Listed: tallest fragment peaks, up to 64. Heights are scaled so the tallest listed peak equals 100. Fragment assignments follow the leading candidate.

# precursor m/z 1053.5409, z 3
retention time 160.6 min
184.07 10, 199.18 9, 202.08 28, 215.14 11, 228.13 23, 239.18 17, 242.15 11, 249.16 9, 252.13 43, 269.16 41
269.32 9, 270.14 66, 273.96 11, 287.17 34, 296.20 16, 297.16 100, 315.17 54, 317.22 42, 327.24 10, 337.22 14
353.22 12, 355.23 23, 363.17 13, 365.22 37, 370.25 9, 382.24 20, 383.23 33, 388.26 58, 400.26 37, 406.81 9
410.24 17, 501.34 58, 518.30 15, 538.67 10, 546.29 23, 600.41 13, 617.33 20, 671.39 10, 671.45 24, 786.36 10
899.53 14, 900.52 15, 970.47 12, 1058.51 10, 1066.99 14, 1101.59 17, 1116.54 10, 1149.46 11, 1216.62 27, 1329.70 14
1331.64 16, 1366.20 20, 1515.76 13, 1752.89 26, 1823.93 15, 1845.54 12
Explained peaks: 184.07 = int GGS-H2O, 202.08 = int GGS, 215.14 = int TL, 228.13 = b3, 242.15 = int LAG, 252.13 = int PAT-H2O, 270.14 = int PAT, 287.17 = a4, 297.16 = b4-H2O, 315.17 = b4, 317.22 = y3, 355.23 = int AVLA, 363.17 = int YAQ, 370.25 = y4-H2O, 383.23 = int LPAT, 388.26 = y4, 410.24 = b5-H2O, 501.34 = y5, 546.29 = int PATLY, 600.41 = y6, 617.33 = int PATLYA, 671.45 = y7, 899.53 = y9, 1101.59 = y11, 1216.62 = y12, 1329.70 = y13, 1366.20 = y26 2+, 1752.89 = y17, 1823.93 = y18
Candidates:
  LGGSLPATLYAQYAHNTALN(+0.98)SDNNAVLAGLK - probable
Calculated monoisotopic mass: 3157.6044 Da | Backbone bonds with an ion: 14 of 30 | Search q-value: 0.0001 | Measured neutral mass: 3157.601 Da

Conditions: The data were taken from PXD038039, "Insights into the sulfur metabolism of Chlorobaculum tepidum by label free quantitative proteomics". The sample is from Chlorobaculum tepidum TLS. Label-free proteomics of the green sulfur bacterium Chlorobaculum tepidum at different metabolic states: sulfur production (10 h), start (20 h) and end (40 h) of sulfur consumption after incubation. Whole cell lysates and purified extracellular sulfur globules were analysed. Sample details: material: whole cell lysate; time: 40 hours post incubation. The proteins underwent trypsin digestion. Ions fragmented via HCD.